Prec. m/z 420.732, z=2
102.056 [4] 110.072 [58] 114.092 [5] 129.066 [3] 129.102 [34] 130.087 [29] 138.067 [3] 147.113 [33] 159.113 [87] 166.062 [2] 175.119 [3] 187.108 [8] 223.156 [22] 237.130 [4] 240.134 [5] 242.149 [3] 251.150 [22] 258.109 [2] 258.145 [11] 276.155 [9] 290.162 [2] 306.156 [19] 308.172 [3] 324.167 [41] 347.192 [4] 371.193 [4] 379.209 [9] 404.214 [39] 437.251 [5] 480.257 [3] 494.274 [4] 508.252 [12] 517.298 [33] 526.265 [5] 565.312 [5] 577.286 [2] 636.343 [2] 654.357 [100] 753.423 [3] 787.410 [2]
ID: SVHIGAEK
Chance of being right: 99%
PTMs: none | Chemical formula: C36H61N11O12 | Monoisotopic mass: 839.4501 Da | Share of listed intensity explained: 92% | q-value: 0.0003 | Source protein: Purine nucleoside phosphorylase DeoD-type (deoD, O34925) | Species: Bacillus subtilis | Measured neutral mass: 839.449 Da
Identified fragments:
102.056 [4](Imm-E) 110.072 [58](Imm-H) 114.092 [5](?) 129.066 [3](internal GA) 129.102 [34](y1-H2O) 130.087 [29](y1-NH3) 138.067 [3](?) 147.113 [33](y1) 159.113 [87](a2) 166.062 [2](?) 175.119 [3](?) 187.108 [8](b2) 223.156 [22](internal HI-CO) 237.130 [4](?) 240.134 [5](?) 242.149 [3](internal IGA) 251.150 [22](internal HI) 258.109 [2](internal GAE) 258.145 [11](y2-H2O) 276.155 [9](y2) 290.162 [2](?) 306.156 [19](b3-H2O) 308.172 [3](internal HIG) 324.167 [41](b3) 347.192 [4](y3) 371.193 [4](internal IGAE) 379.209 [9](internal HIGA) 404.214 [39](y4) 437.251 [5](b4) 480.257 [3](?) 494.274 [4](b5) 508.252 [12](?) 517.298 [33](y5) 526.265 [5](?) 565.312 [5](b6) 577.286 [2](?) 636.343 [2](y6-H2O) 654.357 [100](y6) 753.423 [3](y7) 787.410 [2](?)

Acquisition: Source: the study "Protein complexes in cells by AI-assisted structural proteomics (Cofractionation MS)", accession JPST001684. The material is from Bacillus subtilis subsp. subtilis str. 168. Enzyme: trypsin. MS used: Q Exactive.